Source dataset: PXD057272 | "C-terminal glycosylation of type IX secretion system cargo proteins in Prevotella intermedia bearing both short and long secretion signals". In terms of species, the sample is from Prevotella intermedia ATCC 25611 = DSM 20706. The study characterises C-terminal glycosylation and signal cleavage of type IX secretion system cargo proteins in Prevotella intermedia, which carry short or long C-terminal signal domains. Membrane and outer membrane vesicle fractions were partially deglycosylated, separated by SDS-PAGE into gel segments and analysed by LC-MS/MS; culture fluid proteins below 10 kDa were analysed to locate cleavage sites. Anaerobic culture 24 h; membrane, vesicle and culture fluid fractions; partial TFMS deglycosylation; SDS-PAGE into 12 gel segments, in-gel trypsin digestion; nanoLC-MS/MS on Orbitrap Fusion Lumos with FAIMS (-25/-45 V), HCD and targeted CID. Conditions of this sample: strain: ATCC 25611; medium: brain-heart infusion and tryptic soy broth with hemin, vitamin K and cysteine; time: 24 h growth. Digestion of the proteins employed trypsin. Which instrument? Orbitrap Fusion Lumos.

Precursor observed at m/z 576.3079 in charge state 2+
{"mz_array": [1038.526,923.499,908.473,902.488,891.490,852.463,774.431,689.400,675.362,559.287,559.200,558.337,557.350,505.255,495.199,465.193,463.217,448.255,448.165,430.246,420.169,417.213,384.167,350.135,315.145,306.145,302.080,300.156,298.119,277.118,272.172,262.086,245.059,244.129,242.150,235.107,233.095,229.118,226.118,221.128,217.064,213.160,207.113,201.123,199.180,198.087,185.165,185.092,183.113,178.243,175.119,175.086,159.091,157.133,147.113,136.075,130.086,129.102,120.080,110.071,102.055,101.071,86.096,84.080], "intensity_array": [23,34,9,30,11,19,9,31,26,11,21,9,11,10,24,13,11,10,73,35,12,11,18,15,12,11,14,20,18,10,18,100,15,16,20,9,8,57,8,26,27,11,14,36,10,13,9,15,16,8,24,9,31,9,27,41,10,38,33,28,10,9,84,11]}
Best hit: LDAYLQW(ox)VK (confidence 75%) or none of these (confidence 25%)
Identified fragments: 147.113 = y1, 448.255 = y3, 689.400 = y5, 852.463 = y6, 923.499 = y7, 1038.526 = y8, 229.118 = b2, 300.156 = b3, 463.217 = b4, 129.102 = y1-H2O, 130.086 = y1-NH3, 430.246 = y3-H2O, 559.287 = y4-NH3, 201.123 = a2, 350.135 = int DAY, 84.080 = imm. K-NH3, 86.096 = imm. L/I, 101.071 = imm. Q, 136.075 = imm. Y, 159.091 = imm. W